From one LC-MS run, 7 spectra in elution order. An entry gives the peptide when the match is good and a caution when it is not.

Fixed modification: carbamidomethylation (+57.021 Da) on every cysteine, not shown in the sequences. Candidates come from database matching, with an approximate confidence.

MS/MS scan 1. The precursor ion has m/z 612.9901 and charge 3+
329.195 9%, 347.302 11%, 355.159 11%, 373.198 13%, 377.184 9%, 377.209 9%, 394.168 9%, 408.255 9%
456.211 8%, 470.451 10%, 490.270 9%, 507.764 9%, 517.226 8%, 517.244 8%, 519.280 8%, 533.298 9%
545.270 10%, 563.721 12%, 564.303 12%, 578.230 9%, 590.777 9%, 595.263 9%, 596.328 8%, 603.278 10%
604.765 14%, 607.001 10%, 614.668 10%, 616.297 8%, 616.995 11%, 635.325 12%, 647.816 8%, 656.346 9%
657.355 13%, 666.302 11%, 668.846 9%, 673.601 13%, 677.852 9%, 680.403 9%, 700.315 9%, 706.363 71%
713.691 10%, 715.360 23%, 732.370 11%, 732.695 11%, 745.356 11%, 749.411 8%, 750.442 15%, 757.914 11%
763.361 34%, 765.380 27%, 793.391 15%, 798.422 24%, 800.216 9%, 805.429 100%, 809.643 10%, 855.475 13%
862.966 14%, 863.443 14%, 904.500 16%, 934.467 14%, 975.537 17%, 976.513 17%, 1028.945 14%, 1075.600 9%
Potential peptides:
#1 AFASGTVEVAVVSEIETK, probability 90%
Chemical formula: C81H133N19O29
Protein match: DNA polymerase I (polA, A0A3M7LBF6)
Location: 294-311
Protein's organism: Chryseobacterium nematophagum
Observed mass: 1835.948 Da
Identified fragments:
329.195 9% "unassigned", 347.302 11% "unassigned", 355.159 11% "unassigned", 373.198 13% "unassigned", 377.184 9% "b4", 377.209 9% "y3", 394.168 9% "unassigned", 408.255 9% "unassigned"
456.211 8% "unassigned", 470.451 10% "unassigned", 490.270 9% "unassigned", 507.764 9% "unassigned", 517.226 8% "unassigned", 517.244 8% "b6-H2O", 519.280 8% "unassigned", 533.298 9% "unassigned"
545.270 10% "unassigned", 563.721 12% "unassigned", 564.303 12% "unassigned", 578.230 9% "unassigned", 590.777 9% "unassigned", 595.263 9% "unassigned", 596.328 8% "unassigned", 603.278 10% "unassigned"
604.765 14% "unassigned", 607.001 10% "unassigned", 614.668 10% "unassigned", 616.297 8% "unassigned", 616.995 11% "unassigned", 635.325 12% "unassigned", 647.816 8% "unassigned", 656.346 9% "unassigned"
657.355 13% "unassigned", 666.302 11% "unassigned", 668.846 9% "unassigned", 673.601 13% "unassigned", 677.852 9% "unassigned", 680.403 9% "unassigned", 700.315 9% "unassigned", 706.363 71% "y6"
713.691 10% "unassigned", 715.360 23% "unassigned", 732.370 11% "unassigned", 732.695 11% "unassigned", 745.356 11% "b8-H2O", 749.411 8% "unassigned", 750.442 15% "unassigned", 757.914 11% "unassigned"
763.361 34% "b8", 765.380 27% "unassigned", 793.391 15% "unassigned", 798.422 24% "unassigned", 800.216 9% "unassigned", 805.429 100% "y7", 809.643 10% "unassigned", 855.475 13% "unassigned"
862.966 14% "unassigned", 863.443 14% "unassigned", 904.500 16% "y8", 934.467 14% "unassigned", 975.537 17% "y9", 976.513 17% "unassigned", 1028.945 14% "unassigned", 1075.600 9% "unassigned"

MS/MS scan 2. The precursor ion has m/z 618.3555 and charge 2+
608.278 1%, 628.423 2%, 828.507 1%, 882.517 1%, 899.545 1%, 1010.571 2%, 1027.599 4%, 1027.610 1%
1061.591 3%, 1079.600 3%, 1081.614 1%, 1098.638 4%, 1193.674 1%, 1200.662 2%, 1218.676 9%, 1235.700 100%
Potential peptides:
#1 HAQAAELAIRR, probability 90%
Chemical formula: C52H90N20O15
Observed mass: 1234.696 Da
Identified fragments:
608.278 1% "b6", 628.423 2% "y5", 828.507 1% "y7", 882.517 1% "y8-NH3", 899.545 1% "y8", 1010.571 2% "y9-NH3", 1027.599 4% "y9", 1027.610 1% "unassigned"
1061.591 3% "b10", 1079.600 3% "unassigned", 1081.614 1% "y10-NH3", 1098.638 4% "y10", 1193.674 1% "unassigned", 1200.662 2% "unassigned", 1218.676 9% "unassigned", 1235.700 100% "prec"

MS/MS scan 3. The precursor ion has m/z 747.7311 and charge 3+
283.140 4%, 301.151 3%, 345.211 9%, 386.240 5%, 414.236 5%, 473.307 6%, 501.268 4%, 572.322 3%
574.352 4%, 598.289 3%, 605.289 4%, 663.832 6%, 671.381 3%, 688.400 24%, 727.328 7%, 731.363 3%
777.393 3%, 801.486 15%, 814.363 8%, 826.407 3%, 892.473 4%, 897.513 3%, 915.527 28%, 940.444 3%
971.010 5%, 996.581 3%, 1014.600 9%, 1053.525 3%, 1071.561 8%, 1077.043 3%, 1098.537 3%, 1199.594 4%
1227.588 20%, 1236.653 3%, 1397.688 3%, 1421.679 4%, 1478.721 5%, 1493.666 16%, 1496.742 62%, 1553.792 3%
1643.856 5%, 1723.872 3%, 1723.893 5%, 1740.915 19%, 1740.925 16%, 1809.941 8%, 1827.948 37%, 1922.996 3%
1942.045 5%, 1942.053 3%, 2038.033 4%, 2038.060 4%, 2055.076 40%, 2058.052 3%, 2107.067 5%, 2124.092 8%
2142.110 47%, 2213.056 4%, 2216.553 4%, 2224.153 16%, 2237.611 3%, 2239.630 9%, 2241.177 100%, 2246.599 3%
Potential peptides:
#1 VSNISPKENEEVNINTKPTK, probability 99%
Chemical formula: C95H161N27O35
Protein match: SPOR domain-containing protein (D1632_02780, A0A3M7LFN8)
Location: 57-76
Protein's organism: Chryseobacterium nematophagum
Observed mass: 2240.171 Da
Identified fragments:
283.140 4% "b3-H2O", 301.151 3% "b3", 345.211 9% "y3", 386.240 5% "a4", 414.236 5% "b4", 473.307 6% "y4", 501.268 4% "b5", 572.322 3% "y10++"
574.352 4% "y5", 598.289 3% "unassigned", 605.289 4% "b11-H2O++", 663.832 6% "b12++", 671.381 3% "y6-NH3", 688.400 24% "y6", 727.328 7% "int(PKENEE)", 731.363 3% "unassigned"
777.393 3% "b14++", 801.486 15% "y7", 814.363 8% "unassigned", 826.407 3% "unassigned", 892.473 4% "unassigned", 897.513 3% "y8-H2O", 915.527 28% "y8", 940.444 3% "unassigned"
971.010 5% "y17++", 996.581 3% "y9-H2O", 1014.600 9% "y9", 1053.525 3% "unassigned", 1071.561 8% "y19++", 1077.043 3% "unassigned", 1098.537 3% "b10", 1199.594 4% "a11"
1227.588 20% "b11", 1236.653 3% "unassigned", 1397.688 3% "unassigned", 1421.679 4% "unassigned", 1478.721 5% "unassigned", 1493.666 16% "unassigned", 1496.742 62% "unassigned", 1553.792 3% "b14"
1643.856 5% "y14", 1723.872 3% "unassigned", 1723.893 5% "y15-NH3", 1740.915 19% "y15", 1740.925 16% "unassigned", 1809.941 8% "y16-H2O", 1827.948 37% "y16", 1922.996 3% "unassigned"
1942.045 5% "unassigned", 1942.053 3% "unassigned", 2038.033 4% "y18-NH3", 2038.060 4% "unassigned", 2055.076 40% "y18", 2058.052 3% "unassigned", 2107.067 5% "unassigned", 2124.092 8% "y19-H2O"
2142.110 47% "y19", 2213.056 4% "unassigned", 2216.553 4% "unassigned", 2224.153 16% "unassigned", 2237.611 3% "unassigned", 2239.630 9% "unassigned", 2241.177 100% "prec", 2246.599 3% "unassigned"

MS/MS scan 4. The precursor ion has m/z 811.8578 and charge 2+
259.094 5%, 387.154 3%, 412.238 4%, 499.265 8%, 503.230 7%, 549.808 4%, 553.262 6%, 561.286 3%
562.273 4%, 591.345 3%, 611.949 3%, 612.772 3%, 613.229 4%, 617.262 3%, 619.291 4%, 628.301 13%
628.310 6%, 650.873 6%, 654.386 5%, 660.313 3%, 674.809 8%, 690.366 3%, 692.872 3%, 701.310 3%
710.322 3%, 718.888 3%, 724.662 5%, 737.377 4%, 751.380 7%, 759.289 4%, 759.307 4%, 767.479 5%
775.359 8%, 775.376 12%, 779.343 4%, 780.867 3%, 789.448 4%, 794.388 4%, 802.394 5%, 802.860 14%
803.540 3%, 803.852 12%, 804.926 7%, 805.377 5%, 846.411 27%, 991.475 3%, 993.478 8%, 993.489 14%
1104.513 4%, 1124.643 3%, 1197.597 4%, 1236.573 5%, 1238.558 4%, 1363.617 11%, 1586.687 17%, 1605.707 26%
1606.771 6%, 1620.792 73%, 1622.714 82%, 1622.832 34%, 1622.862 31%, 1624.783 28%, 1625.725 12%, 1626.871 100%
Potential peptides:
#1 EEQDQFAFESHQK, probability 90%
Chemical formula: C70H99N19O26
Observed mass: 1621.701 Da
Identified fragments:
259.094 5% "b2", 387.154 3% "b3", 412.238 4% "y3", 499.265 8% "y4", 503.230 7% "unassigned", 549.808 4% "unassigned", 553.262 6% "unassigned", 561.286 3% "unassigned"
562.273 4% "unassigned", 591.345 3% "unassigned", 611.949 3% "unassigned", 612.772 3% "unassigned", 613.229 4% "unassigned", 617.262 3% "unassigned", 619.291 4% "unassigned", 628.301 13% "y5"
628.310 6% "unassigned", 650.873 6% "unassigned", 654.386 5% "unassigned", 660.313 3% "unassigned", 674.809 8% "unassigned", 690.366 3% "unassigned", 692.872 3% "unassigned", 701.310 3% "unassigned"
710.322 3% "unassigned", 718.888 3% "unassigned", 724.662 5% "unassigned", 737.377 4% "unassigned", 751.380 7% "unassigned", 759.289 4% "b6-H2O", 759.307 4% "unassigned", 767.479 5% "unassigned"
775.359 8% "unassigned", 775.376 12% "y6", 779.343 4% "unassigned", 780.867 3% "unassigned", 789.448 4% "unassigned", 794.388 4% "unassigned", 802.394 5% "unassigned", 802.860 14% "prec-H2O++"
803.540 3% "unassigned", 803.852 12% "unassigned", 804.926 7% "unassigned", 805.377 5% "unassigned", 846.411 27% "y7", 991.475 3% "unassigned", 993.478 8% "y8", 993.489 14% "unassigned"
1104.513 4% "y9-NH3", 1124.643 3% "unassigned", 1197.597 4% "unassigned", 1236.573 5% "y10", 1238.558 4% "unassigned", 1363.617 11% "unassigned", 1586.687 17% "unassigned", 1605.707 26% "unassigned"
1606.771 6% "unassigned", 1620.792 73% "unassigned", 1622.714 82% "prec", 1622.832 34% "unassigned", 1622.862 31% "unassigned", 1624.783 28% "unassigned", 1625.725 12% "unassigned", 1626.871 100% "unassigned"

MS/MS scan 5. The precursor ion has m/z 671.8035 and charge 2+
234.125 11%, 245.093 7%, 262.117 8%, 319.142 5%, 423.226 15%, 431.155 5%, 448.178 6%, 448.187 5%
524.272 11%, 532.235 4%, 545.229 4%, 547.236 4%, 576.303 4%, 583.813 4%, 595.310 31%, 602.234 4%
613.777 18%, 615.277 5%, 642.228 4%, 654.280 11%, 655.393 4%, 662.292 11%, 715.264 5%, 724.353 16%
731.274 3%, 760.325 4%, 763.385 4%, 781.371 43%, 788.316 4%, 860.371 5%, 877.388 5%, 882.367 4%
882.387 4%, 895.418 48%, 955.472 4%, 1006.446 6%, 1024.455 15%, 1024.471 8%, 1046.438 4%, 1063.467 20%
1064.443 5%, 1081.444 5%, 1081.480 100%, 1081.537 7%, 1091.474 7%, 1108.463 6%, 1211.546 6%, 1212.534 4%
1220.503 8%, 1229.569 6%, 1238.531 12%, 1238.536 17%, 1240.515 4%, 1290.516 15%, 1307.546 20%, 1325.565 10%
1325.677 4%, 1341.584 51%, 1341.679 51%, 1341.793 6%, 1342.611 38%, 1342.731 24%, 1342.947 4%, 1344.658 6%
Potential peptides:
#1 NFGENGEATFEK, probability 99%
Chemical formula: C58H83N15O22
Protein match: DUF3276 family protein (D1631_17570, A0A3M7TJG7)
Location: 46-57
Protein's organism: Chryseobacterium nematophagum
Observed mass: 1341.592 Da
Identified fragments:
234.125 11% "a2", 245.093 7% "b2-NH3", 262.117 8% "b2", 319.142 5% "b3", 423.226 15% "y3", 431.155 5% "b4-NH3", 448.178 6% "unassigned", 448.187 5% "b4"
524.272 11% "y4", 532.235 4% "y10-H2O++", 545.229 4% "unassigned", 547.236 4% "unassigned", 576.303 4% "unassigned", 583.813 4% "unassigned", 595.310 31% "y5", 602.234 4% "unassigned"
613.777 18% "unassigned", 615.277 5% "unassigned", 642.228 4% "unassigned", 654.280 11% "unassigned", 655.393 4% "unassigned", 662.292 11% "unassigned", 715.264 5% "unassigned", 724.353 16% "y6"
731.274 3% "b7-NH3", 760.325 4% "unassigned", 763.385 4% "unassigned", 781.371 43% "y7", 788.316 4% "unassigned", 860.371 5% "unassigned", 877.388 5% "unassigned", 882.367 4% "unassigned"
882.387 4% "unassigned", 895.418 48% "y8", 955.472 4% "unassigned", 1006.446 6% "y9-H2O", 1024.455 15% "y9", 1024.471 8% "unassigned", 1046.438 4% "unassigned", 1063.467 20% "y10-H2O"
1064.443 5% "y10-NH3", 1081.444 5% "unassigned", 1081.480 100% "y10", 1081.537 7% "unassigned", 1091.474 7% "unassigned", 1108.463 6% "unassigned", 1211.546 6% "y11-NH3", 1212.534 4% "unassigned"
1220.503 8% "unassigned", 1229.569 6% "unassigned", 1238.531 12% "unassigned", 1238.536 17% "unassigned", 1240.515 4% "unassigned", 1290.516 15% "unassigned", 1307.546 20% "unassigned", 1325.565 10% "unassigned"
1325.677 4% "unassigned", 1341.584 51% "unassigned", 1341.679 51% "unassigned", 1341.793 6% "unassigned", 1342.611 38% "unassigned", 1342.731 24% "unassigned", 1342.947 4% "unassigned", 1344.658 6% "unassigned"

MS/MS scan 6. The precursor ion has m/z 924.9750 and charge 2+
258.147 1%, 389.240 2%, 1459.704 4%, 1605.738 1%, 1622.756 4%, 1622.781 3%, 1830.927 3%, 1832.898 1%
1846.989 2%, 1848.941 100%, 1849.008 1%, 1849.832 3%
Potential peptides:
#1 LLYAQDENREVELEK, probability 60%
Observed mass: 1847.935 Da
Identified fragments:
258.147 1% "y2-H2O", 389.240 2% "y3", 1459.704 4% "y12", 1605.738 1% "y13-NH3", 1622.756 4% "y13", 1622.781 3% "unassigned", 1830.927 3% "unassigned", 1832.898 1% "unassigned"
1846.989 2% "unassigned", 1848.941 100% "prec", 1849.008 1% "unassigned", 1849.832 3% "unassigned"

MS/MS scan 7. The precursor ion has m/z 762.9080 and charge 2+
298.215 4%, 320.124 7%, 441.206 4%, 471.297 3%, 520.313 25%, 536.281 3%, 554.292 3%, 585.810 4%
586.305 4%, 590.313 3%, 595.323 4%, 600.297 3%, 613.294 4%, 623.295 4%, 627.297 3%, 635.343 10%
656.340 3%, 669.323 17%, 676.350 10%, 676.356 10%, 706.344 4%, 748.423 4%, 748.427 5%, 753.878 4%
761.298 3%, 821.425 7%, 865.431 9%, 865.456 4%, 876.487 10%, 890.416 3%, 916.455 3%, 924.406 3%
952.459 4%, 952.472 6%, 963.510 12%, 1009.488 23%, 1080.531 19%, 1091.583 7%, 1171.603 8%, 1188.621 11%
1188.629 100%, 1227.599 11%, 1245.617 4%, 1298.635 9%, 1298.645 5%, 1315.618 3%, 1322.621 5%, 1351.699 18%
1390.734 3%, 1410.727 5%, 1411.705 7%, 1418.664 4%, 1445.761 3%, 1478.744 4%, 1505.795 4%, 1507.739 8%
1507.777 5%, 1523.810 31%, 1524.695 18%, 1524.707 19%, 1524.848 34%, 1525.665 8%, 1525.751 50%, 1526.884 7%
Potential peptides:
#1 ILAFAGSTSSTSINR, probability 90%
Chemical formula: C65H109N19O23
Observed mass: 1523.801 Da
Identified fragments:
298.215 4% "b3", 320.124 7% "unassigned", 441.206 4% "unassigned", 471.297 3% "unassigned", 520.313 25% "unassigned", 536.281 3% "unassigned", 554.292 3% "unassigned", 585.810 4% "unassigned"
586.305 4% "unassigned", 590.313 3% "unassigned", 595.323 4% "unassigned", 600.297 3% "unassigned", 613.294 4% "unassigned", 623.295 4% "unassigned", 627.297 3% "unassigned", 635.343 10% "unassigned"
656.340 3% "unassigned", 669.323 17% "unassigned", 676.350 10% "unassigned", 676.356 10% "unassigned", 706.344 4% "unassigned", 748.423 4% "unassigned", 748.427 5% "unassigned", 753.878 4% "unassigned"
761.298 3% "unassigned", 821.425 7% "unassigned", 865.431 9% "y8", 865.456 4% "unassigned", 876.487 10% "unassigned", 890.416 3% "unassigned", 916.455 3% "unassigned", 924.406 3% "unassigned"
952.459 4% "unassigned", 952.472 6% "y9", 963.510 12% "unassigned", 1009.488 23% "y10", 1080.531 19% "y11", 1091.583 7% "unassigned", 1171.603 8% "unassigned", 1188.621 11% "unassigned"
1188.629 100% "unassigned", 1227.599 11% "y12", 1245.617 4% "unassigned", 1298.635 9% "y13", 1298.645 5% "unassigned", 1315.618 3% "unassigned", 1322.621 5% "unassigned", 1351.699 18% "unassigned"
1390.734 3% "unassigned", 1410.727 5% "unassigned", 1411.705 7% "y14", 1418.664 4% "unassigned", 1445.761 3% "unassigned", 1478.744 4% "unassigned", 1505.795 4% "unassigned", 1507.739 8% "unassigned"
1507.777 5% "unassigned", 1523.810 31% "unassigned", 1524.695 18% "unassigned", 1524.707 19% "unassigned", 1524.848 34% "unassigned", 1525.665 8% "unassigned", 1525.751 50% "unassigned", 1526.884 7% "unassigned"
Looks chimeric with: SSYPQSQIDPYIK (2+), giving y4 520.313, y5 635.343, y6 748.427, y7 876.487, y8 963.510, y10 1188.629, y11 1351.699

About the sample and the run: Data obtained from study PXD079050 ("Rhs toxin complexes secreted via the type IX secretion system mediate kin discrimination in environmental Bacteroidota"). The biological material was derived from Chryseobacterium nematophagum. Sample conditions: material: culture supernatant (secreted proteins); time: overnight culture; extract: TCA precipitation. Protease for the digest: trypsin. Acquisition instrument: timsTOF HT.